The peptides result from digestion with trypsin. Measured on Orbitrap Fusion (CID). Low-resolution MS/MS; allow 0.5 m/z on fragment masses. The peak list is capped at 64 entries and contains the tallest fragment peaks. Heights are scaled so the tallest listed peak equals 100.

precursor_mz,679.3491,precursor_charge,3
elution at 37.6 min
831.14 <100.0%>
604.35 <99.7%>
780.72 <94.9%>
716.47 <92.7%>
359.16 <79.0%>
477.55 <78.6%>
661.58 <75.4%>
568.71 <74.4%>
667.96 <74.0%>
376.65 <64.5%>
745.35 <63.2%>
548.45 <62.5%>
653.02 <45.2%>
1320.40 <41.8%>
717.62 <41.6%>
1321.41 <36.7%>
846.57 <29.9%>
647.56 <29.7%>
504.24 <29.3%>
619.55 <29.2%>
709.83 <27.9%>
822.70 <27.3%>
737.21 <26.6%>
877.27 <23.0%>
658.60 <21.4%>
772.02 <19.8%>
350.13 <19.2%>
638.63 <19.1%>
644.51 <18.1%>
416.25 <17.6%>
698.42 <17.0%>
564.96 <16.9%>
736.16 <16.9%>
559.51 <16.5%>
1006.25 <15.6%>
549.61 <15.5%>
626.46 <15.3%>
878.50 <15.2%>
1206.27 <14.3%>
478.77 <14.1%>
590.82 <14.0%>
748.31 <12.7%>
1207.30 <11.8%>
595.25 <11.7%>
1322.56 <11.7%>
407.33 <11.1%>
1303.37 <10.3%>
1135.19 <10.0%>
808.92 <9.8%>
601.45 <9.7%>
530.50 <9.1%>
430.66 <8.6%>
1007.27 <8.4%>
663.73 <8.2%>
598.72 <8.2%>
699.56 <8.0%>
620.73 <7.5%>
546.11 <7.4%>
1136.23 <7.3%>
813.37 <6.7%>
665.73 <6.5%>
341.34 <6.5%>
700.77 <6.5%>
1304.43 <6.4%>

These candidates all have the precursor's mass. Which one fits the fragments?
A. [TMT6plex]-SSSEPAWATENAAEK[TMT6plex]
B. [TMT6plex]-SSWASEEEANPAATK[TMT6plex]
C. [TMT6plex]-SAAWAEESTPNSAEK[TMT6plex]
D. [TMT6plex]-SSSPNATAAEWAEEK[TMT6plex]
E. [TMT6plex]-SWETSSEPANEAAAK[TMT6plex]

Answer: B ([TMT6plex]-SSWASEEEANPAATK[TMT6plex]). Matched b and y ions: 4 for A, 14 for B, 4 for C, 3 for D and 4 for E.

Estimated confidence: 0.99
Identified fragments: y2 (477.55) | y3 (548.45) | y4 (619.55) | y5 (716.47) | b5 (748.31) | b8(2+) (568.71) | b13(2+) (780.72) | b14(2+) (831.14) | y3-18 (530.50) | y4-18 (601.45) | b8-18(2+) (559.51) | b12-18(2+) (736.16) | y1 or a2 (376.65) | y3 13C (549.61) | y4 13C (620.73) | y5 13C (717.62)